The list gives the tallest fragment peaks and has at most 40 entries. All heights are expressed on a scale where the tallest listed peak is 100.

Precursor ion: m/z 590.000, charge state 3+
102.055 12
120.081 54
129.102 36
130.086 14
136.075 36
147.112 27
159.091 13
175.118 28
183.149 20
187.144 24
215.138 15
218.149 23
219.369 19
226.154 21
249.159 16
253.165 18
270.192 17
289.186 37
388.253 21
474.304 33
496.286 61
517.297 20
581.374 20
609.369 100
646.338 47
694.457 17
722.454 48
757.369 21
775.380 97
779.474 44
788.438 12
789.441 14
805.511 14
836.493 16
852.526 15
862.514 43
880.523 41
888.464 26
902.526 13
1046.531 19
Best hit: LRPEILGTIQ[+0.9840]EEVAAK
P(correct): 99%
Modifications: deamidation on Q10
Molecular formula: C78H134N20O26
Theoretical neutral mass: 1766.9778 Da
Intensity explained: 76%
Bond coverage: 13 of 15
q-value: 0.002
Neutral mass: 1766.978 Da
Residues the ladder does not order: L1-R2, P3-E4
Fragment assignments: 102.055 E immonium | 129.102 y1-18 | 130.086 y1-17 | 147.112 y1 | 175.118 b3-18^2+ | 187.144 internal TI-28 | 215.138 internal TI | 218.149 y2 | 253.165 b2-17 | 270.192 b2 | 289.186 y3 | 388.253 y4 | 496.286 b4 | 517.297 y5 | 581.374 a5 | 609.369 b5 | 646.338 y6 | 694.457 a6 | 722.454 b6 | 757.369 y7-18 | 775.380 y7 | 779.474 b7 | 852.526 a8 | 862.514 b8-18 | 880.523 b8 | 888.464 y8 | 1046.531 y10

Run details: Experimental condition: organism: Homo sapiens; material: ancient dental calculus; protein fraction: insoluble (GuHCl). Digested with trypsin.